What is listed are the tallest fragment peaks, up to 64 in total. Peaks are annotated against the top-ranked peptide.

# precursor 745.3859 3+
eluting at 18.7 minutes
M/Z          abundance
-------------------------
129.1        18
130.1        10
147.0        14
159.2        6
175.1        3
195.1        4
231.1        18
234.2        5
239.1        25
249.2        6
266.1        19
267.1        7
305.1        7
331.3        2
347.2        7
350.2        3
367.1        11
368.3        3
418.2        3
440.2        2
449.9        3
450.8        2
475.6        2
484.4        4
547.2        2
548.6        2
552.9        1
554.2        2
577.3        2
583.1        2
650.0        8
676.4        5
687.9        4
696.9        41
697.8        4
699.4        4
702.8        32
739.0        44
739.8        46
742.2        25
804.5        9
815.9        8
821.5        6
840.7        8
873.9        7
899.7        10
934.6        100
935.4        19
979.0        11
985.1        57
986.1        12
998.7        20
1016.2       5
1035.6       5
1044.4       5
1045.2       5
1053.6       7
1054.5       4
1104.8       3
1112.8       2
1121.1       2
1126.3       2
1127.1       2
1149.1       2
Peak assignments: y1 147.0, y3 347.2, y4 418.2, y17^2+ 821.5, y19^2+ 934.6, y20^2+ 985.1, y21^2+ 1053.6, y21^3+ 702.8, b2 266.1, b3 367.1, b17^2+ 815.9, b21^3+ 696.9, y1-H2O 129.1, y13-H2O^2+ 676.4, b20-H2O^2+ 979.0, b21-H2O^2+ 1035.6, imm. W 159.2, b3 isotope 368.3
Candidate: KHTPEAGGSGQRQPAGAWASIK
Confidence: 90%
Modified residues: none; Chemical formula: C96H152N32O30; Error: +0.3 ppm; From protein: A-kinase anchor protein 5 (Akap5, D3YVF0); Species: Mus musculus; Residues whose order the peaks leave open: P4-E5, A6-A17, S20-I21

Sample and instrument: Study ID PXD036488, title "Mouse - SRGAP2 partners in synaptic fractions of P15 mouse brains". Derived from Mus musculus. The sample: strain: Swiss; material: brain synaptic membrane fraction; time: postnatal day 15; extract: co-immunoprecipitation, on-bead tryptic digest. The peptides result from digestion with trypsin. Instrument: Orbitrap Fusion (fragmentation by HCD). Fragment m/z values are accurate only to about 0.5.